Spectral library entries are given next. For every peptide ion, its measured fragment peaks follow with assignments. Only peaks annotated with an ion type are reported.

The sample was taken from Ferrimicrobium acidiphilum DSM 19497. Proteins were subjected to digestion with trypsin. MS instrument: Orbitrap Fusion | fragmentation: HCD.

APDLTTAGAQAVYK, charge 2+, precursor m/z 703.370
147.113 12 y1
169.097 17 b2
213.087 20 int PD
284.124 26 b3
310.176 21 y2
369.215 16 a4
397.209 28 b4
498.259 15 b5
581.290 13 b6-H2O
667.855 37 y13^2
694.360 36 p-H2O^2
736.401 62 y7
807.435 36 y8
908.489 100 y9
1009.533 97 y10
1096.556 23 b12
1122.604 26 y11
1237.638 36 y12
Certainty: firm

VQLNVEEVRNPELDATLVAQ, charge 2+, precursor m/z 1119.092
201.087 7 y2-NH3
211.108 11 b2-NH3
214.118 7 int NV
218.114 51 y2
228.134 55 b2
317.183 17 y3
341.219 18 b3
385.245 9 int ATLV
401.203 13 int LDAT
430.267 8 y4
438.233 9 b4-NH3
455.267 11 b4
554.332 38 b5
683.378 8 b6
704.363 18 b12^2
760.904 30 b13^2
768.892 14 y14-H2O^2
795.394 8 b7-NH3
809.424 9 b14-H2O^2
812.422 12 b7
818.424 32 b14^2
853.945 40 b15^2
895.462 100 b16-H2O^2
904.464 39 b16^2
911.485 18 b8
952.004 21 b17-H2O^2
952.497 29 b17-NH3^2
961.001 21 b17^2
1067.579 40 b9
1181.627 76 b10
1326.708 28 y12
1407.730 44 b12
1425.753 12 y13
1520.807 46 b13
1554.816 9 y14
1635.832 36 b14
1636.834 42 b14 13C
1683.851 34 y15
1706.861 21 b15
1807.922 30 b16
1920.980 25 b17
Certainty: firm

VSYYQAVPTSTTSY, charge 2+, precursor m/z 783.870
136.075 11 immonium Y
182.080 6 y1
189.087 2 int TS
199.107 4 int PT
200.102 2 int QA
251.102 4 y2-H2O
268.129 6 int PTS-H2O
269.113 14 y2
286.141 4 int PTS
292.129 7 int YQ
299.171 6 int QAV
332.161 5 b3-H2O
350.168 3 b3
363.168 6 int YQA
370.165 4 y3
387.187 9 int PTST
462.234 6 int YQAV
488.235 7 int PTSTT
513.232 5 b4
558.247 4 y5
641.295 4 b5
684.336 6 a6
694.318 16 b6-H2O
712.329 23 b6
738.332 6 y7-H2O
756.341 100 y7
793.395 7 b7-H2O
811.394 14 b7
855.416 4 y8
Certainty: firm

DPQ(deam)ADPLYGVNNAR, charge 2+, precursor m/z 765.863
185.091 4 a2
213.086 7 b2
298.141 3 int PQ(deam)A
324.120 6 b3-H2O
342.129 21 b3
413.167 13 b4
502.270 11 y9^2
528.194 18 b5
573.307 4 y5
630.333 18 y6
793.394 17 y7
906.485 6 y8
1003.533 100 y9
1118.558 28 y10
1189.590 14 y11
1318.649 5 y12
Certainty: firm